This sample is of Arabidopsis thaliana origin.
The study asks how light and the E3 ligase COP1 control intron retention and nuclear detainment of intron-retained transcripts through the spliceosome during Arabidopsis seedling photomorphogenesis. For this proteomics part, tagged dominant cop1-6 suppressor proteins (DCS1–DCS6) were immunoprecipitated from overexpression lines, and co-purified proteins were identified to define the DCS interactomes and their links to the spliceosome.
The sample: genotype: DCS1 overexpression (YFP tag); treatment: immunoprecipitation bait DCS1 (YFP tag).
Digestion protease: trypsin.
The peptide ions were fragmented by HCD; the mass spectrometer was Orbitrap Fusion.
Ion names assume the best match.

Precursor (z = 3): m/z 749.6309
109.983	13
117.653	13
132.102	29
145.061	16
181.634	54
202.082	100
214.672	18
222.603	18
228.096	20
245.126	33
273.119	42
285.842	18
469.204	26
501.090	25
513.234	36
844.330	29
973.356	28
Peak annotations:
mz,ion
132.10,y1
513.23,y4
844.33,y7
145.06,b2
202.08,b3
273.12,b4
245.13,a4
469.20,int. PGAGGE
Proposed sequence: SGGAPGAGGESSTEEEDESHDEL - very likely
Mods: none
Chemical formula: C87H131N25O45
Theoretical neutral mass: 2245.8731 Da
Mass error: -1.0 ppm
Share of listed intensity explained: 60%
Backbone bonds with an ion: 6 of 22
Observed mass: 2245.871 Da